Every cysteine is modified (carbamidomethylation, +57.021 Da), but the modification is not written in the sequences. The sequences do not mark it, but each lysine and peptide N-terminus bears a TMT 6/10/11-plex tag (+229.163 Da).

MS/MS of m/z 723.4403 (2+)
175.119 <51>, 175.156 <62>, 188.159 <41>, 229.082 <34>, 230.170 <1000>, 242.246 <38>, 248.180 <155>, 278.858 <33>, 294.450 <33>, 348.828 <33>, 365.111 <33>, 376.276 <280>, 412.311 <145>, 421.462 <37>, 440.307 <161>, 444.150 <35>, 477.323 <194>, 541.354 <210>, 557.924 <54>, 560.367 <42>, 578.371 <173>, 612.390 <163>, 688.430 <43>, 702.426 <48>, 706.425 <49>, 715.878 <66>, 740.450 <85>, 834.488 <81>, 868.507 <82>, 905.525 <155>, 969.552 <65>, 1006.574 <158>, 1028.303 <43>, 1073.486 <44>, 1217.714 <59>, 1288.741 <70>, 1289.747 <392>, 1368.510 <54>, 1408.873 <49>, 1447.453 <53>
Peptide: PLTAQQTTK 99%
Modified residues: only the fixed ones
Elemental formula: C58[13C]8H114N14[15N]2O19
Share of listed intensity explained: 65%
Bonds covered: 7 of 8
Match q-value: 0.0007
Protein match: Fibronectin (FN1, P02751)
Protein positions: 988-996
Stretches of unproven order: P1-L2
Assigned peaks: 376.276 is y1 | 477.323 is y2 | 578.371 is y3 | 706.425 is y4 | 834.488 is y5 | 905.525 is y6 | 1006.574 is y7 | 440.307 is b2 | 541.354 is b3 | 612.390 is b4 | 740.450 is b5 | 868.507 is b6 | 969.552 is b7 | 412.311 is a2 | 230.170 is cleaved tag

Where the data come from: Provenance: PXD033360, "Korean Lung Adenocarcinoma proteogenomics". The analysed material came from Homo sapiens. Sample details: material: lung tissue; clinical group: never-smoker lung adenocarcinoma without EGFR or ALK alteration; extract: tryptic peptides, high-pH reversed-phase fraction, global proteome; fraction: 17. Protease: trypsin. Fragmentation was carried out by HCD, with Q Exactive as the instrument.